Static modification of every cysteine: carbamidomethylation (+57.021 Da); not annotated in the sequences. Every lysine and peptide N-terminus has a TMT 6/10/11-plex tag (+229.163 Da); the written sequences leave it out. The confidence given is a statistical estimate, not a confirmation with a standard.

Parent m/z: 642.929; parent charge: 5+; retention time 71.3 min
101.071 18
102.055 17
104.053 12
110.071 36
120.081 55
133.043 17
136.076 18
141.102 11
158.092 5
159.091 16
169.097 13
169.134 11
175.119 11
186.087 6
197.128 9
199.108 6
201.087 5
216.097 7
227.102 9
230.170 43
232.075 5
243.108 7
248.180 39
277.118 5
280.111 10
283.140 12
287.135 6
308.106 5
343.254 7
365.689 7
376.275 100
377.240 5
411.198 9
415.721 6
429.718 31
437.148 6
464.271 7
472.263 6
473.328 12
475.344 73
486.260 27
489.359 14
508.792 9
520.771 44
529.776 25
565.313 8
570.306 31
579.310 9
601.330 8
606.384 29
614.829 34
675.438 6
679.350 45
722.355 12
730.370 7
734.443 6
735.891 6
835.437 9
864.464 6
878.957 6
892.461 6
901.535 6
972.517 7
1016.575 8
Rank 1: AYHEQLSVADITNACFEP(+15.99)ANQMVK (0.45); AYHEQLSVADITNACFEPANQM(+15.99)VK (0.45)
Positional isomers that this scan does not fully resolve.
Taxon: Oreochromis niloticus
Peaks accounted for (top candidate): imm Q (101.071), imm E (102.055), imm M (104.053), imm H (110.071), imm F (120.081), imm C(cam) (133.043), imm Y (136.076), int. NA-CO (158.092), int. NA (186.087), int. TN (216.097), whole tag (230.170), int. AC (232.075), int. NQ (243.108), int. FE (277.118), int. CF-CO (280.111), int. TNA (287.135), int. CF (308.106), b4++ (365.689), y1 (376.275), b5++ (429.718), int. CFE (437.148), b2 (464.271), y2 (475.344), b6++ (486.260), b7-H2O++ (520.771), b7++ (529.776), b8-H2O++ (570.306), b8++ (579.310), b3 (601.330), y3 (606.384), b9++ (614.829), b4 (730.370), y4 (734.443)

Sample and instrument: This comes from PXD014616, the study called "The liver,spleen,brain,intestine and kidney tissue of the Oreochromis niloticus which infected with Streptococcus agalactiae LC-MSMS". Organism(s): Oreochromis niloticus niloticus. Recorded for this sample: fraction: 10. Digestion enzyme: trypsin. Setup: Q Exactive, HCD.